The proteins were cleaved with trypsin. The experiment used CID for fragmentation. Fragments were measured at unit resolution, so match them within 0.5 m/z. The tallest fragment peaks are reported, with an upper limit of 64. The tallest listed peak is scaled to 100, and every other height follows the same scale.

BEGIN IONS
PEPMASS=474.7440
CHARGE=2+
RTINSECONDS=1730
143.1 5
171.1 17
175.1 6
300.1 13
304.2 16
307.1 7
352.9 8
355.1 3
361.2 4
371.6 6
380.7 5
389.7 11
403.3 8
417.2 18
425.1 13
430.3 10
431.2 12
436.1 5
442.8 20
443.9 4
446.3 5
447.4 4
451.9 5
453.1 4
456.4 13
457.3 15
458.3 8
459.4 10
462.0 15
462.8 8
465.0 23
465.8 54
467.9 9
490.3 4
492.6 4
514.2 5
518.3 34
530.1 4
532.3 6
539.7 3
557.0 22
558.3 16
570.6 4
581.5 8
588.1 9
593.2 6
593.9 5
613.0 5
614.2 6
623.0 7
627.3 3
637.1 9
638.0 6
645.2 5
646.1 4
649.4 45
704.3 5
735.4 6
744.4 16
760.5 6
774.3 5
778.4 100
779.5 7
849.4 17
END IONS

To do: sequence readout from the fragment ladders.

The precursor ion (m/z 474.7440, charge 2+) has a neutral mass of 947.473 Da.

The y ions, taken from the C-terminus, build up from water plus a proton (19.018):
y1 175.1: +156.1 = R
y2 304.2: +129.1 = E
y3 417.2: +113.0 = L/I
y4 518.3: +101.1 = T
y5 649.4: +131.1 = M
y6 778.4: +129.0 = E
y7 849.4: +71.0 = A
From the last y ion to the intact peptide (MH+): 99.1 = V

b series, read from the N-terminus, beginning at a proton (1.007):
b2 171.1: +170.1 = a gap consistent with A + V, or G + L/I
b3 300.1: +129.0 = E
b4 431.2: +131.1 = M
b5 532.3: +101.1 = T
b7 774.3: +242.0 = a gap consistent with E + L/I, or K/Q + N
Gap between the last b ion and the whole peptide (MH+, less water): 156.2 = R

The sequence assigned to this spectrum is VAEMTIER, and its computed mass is 947.475 Da. The ladders do not distinguish L from I.

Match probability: 0.99
Identified fragments: 778.4 y6, 465.8 p-H2O++, 649.4 y5, 518.3 y4, 417.2 y3, 171.1 b2, 849.4 y7, 304.2 y2, 300.1 b3, 425.1 y7++, 431.2 b4, 389.7 y6++, 403.3 a4, 779.5 y6 13C, 532.3 b5, 175.1 y1, 514.2 b5-H2O, 774.3 b7, 143.1 a2, 627.3 b6-H2O